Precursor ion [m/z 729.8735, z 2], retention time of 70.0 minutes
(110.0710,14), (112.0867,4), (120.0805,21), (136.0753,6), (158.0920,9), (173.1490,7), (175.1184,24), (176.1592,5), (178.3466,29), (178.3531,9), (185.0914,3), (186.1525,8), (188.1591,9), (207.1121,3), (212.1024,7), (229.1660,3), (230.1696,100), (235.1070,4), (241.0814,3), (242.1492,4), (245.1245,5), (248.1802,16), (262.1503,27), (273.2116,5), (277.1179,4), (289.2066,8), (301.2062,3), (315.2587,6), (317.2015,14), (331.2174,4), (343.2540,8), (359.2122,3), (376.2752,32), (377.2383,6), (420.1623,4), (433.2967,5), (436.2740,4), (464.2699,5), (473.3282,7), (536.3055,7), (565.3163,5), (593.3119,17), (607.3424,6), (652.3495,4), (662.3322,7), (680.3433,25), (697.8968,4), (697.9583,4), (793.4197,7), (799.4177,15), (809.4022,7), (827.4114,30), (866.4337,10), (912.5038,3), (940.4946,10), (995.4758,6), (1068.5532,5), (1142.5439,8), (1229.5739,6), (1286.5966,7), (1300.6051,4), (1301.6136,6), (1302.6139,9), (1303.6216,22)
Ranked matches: {"[TMT6plex]-SFESFLQESR": 0.99}
Mods: a TMT 6/10/11-plex tag on the N-terminus | Molecular formula: C62[13C]4H100N15[15N]O21 | Calculated monoisotopic mass: 1457.7353 Da | Precursor error: -2.0 ppm | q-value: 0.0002 | Measured neutral mass: 1457.732 Da
Explained peaks: 175.1184 (y1), 262.1503 (y2), 866.4337 (y7), 995.4758 (y8), 1142.5439 (y9), 317.2015 (b1), 464.2699 (b2), 593.3119 (b3), 680.3433 (b4), 827.4114 (b5), 940.4946 (b6), 1068.5532 (b7), 158.0920 (y1-17), 245.1245 (y2-17), 662.3322 (b4-18), 809.4022 (b5-18), 289.2066 (a1), 436.2740 (a2), 565.3163 (a3), 652.3495 (a4), 799.4177 (a5), 912.5038 (a6), 112.0867 (Imm-R-17), 120.0805 (Imm-F), 230.1696 (whole tag)

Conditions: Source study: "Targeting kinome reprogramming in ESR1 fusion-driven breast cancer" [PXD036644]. Species in the dataset: Homo sapiens and Mus musculus. Experimental condition: material: patient-derived xenograft tumor; clinical group: ER-positive breast cancer; fraction: 04. Protease for the digest: trypsin. The measurements used LTQ Orbitrap as the mass spectrometer and HCD for fragmentation.